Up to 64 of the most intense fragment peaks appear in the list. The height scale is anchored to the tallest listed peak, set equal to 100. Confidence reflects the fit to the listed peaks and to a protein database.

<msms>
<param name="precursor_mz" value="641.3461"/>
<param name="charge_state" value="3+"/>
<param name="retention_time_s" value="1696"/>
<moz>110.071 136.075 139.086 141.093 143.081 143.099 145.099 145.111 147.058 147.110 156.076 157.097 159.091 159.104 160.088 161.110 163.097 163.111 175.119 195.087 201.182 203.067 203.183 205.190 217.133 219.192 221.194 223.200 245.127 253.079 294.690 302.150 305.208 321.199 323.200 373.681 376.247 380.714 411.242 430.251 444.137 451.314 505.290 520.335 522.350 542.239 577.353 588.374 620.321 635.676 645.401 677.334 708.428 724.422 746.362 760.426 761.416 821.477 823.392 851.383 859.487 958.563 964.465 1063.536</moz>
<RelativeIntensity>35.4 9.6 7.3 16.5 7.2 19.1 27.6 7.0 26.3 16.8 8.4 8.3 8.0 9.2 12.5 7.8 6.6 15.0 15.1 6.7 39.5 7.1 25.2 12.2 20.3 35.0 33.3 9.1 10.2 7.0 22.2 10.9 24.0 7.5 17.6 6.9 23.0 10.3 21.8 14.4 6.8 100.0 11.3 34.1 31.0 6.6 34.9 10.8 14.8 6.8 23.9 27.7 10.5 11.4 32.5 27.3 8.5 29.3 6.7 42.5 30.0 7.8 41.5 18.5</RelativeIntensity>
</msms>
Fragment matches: 451.314: y1, 588.374: y2, 294.690: y2++, 645.401: y3, 323.200: y3++, 760.426: y4, 380.714: y4++, 859.487: y5, 430.251: y5++, 958.563: y6, 376.247: b1, 505.290: b2, 620.321: b3, 677.334: b4, 851.383: b5, 964.465: b6, 1063.536: b7, 823.392: a5, 635.676: p-NH3+++, 195.087: int. GH, 110.071: imm. H
Proposed peptide: (itraq8)-AEDGC(pam)LVVDGHK(itraq8) (confidence 90%)
Modified residues: an iTRAQ 8-plex tag on the N-terminus, propionamide on C5 and an iTRAQ 8-plex tag on K12; Precursor error: -1.2 ppm; Matched intensity: 41%; Observed mass: 1921.016 Da; Stretches of unproven order: none

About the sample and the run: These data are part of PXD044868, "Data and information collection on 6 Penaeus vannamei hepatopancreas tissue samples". The sample is from Penaeus vannamei. Sample conditions: material: hepatopancreas; treatment: white spot syndrome virus infection; time: 12 h post infection. Proteins were cut into peptides with trypsin. The peptides were measured on Q Exactive HF.